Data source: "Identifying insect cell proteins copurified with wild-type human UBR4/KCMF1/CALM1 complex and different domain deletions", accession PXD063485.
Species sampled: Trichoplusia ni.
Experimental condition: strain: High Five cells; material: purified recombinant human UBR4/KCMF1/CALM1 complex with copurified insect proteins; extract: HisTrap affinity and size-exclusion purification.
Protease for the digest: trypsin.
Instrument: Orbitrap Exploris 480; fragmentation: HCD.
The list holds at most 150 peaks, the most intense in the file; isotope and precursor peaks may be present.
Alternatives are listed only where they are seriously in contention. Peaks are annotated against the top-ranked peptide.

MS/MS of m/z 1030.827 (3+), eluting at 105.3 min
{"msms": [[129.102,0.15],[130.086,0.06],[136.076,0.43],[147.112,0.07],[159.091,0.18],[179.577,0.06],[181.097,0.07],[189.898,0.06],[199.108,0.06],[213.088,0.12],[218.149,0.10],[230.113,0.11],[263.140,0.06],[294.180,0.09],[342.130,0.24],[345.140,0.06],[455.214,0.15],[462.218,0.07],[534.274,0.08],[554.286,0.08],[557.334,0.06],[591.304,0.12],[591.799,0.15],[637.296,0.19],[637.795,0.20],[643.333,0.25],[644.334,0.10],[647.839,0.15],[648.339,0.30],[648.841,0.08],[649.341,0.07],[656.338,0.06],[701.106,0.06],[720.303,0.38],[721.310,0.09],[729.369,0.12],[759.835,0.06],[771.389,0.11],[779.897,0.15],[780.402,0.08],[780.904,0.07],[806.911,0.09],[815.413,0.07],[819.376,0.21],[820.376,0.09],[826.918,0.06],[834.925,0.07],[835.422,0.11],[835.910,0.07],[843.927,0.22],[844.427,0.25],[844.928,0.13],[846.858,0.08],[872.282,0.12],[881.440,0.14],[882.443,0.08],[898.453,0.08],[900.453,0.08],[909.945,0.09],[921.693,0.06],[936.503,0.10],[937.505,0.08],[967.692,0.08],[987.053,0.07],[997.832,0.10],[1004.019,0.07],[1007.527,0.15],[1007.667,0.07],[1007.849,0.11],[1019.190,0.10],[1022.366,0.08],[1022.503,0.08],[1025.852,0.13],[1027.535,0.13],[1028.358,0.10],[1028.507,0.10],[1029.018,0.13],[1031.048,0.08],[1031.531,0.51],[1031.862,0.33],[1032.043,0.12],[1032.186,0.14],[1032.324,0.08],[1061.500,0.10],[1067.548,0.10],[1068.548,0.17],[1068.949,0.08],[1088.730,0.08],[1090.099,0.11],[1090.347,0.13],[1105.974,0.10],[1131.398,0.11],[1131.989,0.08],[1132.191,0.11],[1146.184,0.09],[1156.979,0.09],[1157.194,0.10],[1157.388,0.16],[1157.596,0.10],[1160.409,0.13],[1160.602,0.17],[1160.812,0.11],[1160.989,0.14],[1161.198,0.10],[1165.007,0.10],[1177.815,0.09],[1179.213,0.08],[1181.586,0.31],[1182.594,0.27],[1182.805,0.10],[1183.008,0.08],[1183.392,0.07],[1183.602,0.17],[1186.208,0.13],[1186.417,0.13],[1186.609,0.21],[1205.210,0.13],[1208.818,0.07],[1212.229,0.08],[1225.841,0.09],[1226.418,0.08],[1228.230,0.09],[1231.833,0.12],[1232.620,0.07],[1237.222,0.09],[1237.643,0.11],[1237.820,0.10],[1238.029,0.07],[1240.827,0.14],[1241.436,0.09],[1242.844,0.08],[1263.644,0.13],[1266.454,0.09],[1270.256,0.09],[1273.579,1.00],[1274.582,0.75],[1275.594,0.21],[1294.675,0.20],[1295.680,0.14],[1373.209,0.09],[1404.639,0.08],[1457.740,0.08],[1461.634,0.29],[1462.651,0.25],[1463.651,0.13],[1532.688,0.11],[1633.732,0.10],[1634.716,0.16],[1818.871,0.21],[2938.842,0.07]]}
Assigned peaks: 147.112 y1, 218.149 y2, 462.218 y4, 720.303 y6, 819.376 y7, 1061.500 y9, 1273.579 y11, 637.296 y11++, 1404.639 y12, 1461.634 y13, 1532.688 y14, 1633.732 y15, 643.333 b6, 936.503 b9, 1067.548 b10, 534.274 b10++, 1181.586 b11, 591.304 b11++, 1294.675 b12, 647.839 b12++, 1457.740 b13, 729.369 b13++, 779.897 b14++, 815.413 b15++, 843.927 b16++, 129.102 y1-H2O, 130.086 y1-NH3, 771.389 b14-NH3++, 806.911 b15-NH3++, 834.925 b16-H2O++, 835.422 b16-NH3++, 900.453 b17-H2O++, 230.113 internal TAG, 294.180 internal PPV, 342.130 internal PDE, 455.214 internal PDEL, 554.286 internal PDELV, 136.076 immonium Y, 159.091 immonium W, 637.795 y11++ isotope, 644.334 b6 isotope, 721.310 y6 isotope, 780.402 b14++ isotope, 780.904 b14++ 2nd isotope, 820.376 y7 isotope, 844.427 b16++ isotope, 844.928 b16++ 2nd isotope, 937.505 b9 isotope, 1182.594 b11 isotope, 1274.582 y11 isotope, 1275.594 y11 2nd isotope, 1295.680 b12 isotope
Sequences that fit:
1. GGSVWRPPVMNLYTAGMPDELVEEEDAK (prob. 0.99)
PTMs: none; Chemical formula: C135H208N34O45S2; Monoisotopic mass: 3089.4474 Da; Matched intensity: 46%; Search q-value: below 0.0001; Protein: U2 snRNP-associated SURP motif-containing protein isoform X1 (LOC113501834, A0A7E5WES7); Taxon: Trichoplusia ni; Measured neutral mass: 3089.459 Da; Residues whose order the peaks leave open: G1-R6, P7-V9, P18-D19, E20-L21, E25-D26